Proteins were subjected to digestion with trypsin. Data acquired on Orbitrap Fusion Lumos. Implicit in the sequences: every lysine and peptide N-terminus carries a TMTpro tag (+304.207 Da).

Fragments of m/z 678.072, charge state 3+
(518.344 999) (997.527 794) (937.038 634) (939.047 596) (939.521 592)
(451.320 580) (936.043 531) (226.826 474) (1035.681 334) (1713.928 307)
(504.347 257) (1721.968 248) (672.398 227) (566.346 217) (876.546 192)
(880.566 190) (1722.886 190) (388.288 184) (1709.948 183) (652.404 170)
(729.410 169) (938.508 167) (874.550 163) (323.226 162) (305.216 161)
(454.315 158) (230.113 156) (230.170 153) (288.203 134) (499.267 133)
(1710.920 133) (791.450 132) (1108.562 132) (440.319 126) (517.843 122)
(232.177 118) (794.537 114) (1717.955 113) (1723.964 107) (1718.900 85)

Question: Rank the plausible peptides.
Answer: GKLQPGNYDK, 99%

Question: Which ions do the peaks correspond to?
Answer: 305.216 -> cleaved tag, 451.320 -> y1, 454.315 -> b3++, 499.267 -> y6++, 518.344 -> b4++, 566.346 -> y2, 652.404 -> b7++, 672.398 -> prec-NH3+++, 729.410 -> y3, 791.450 -> b9++, 794.537 -> b2, 997.527 -> y6, 1035.681 -> b4, 1108.562 -> y7-NH3

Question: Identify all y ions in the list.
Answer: y1, y2, y3 and y6.

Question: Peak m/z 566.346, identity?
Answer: m/z 566.346 = y2; the last 2 residues (DK), charge 1+.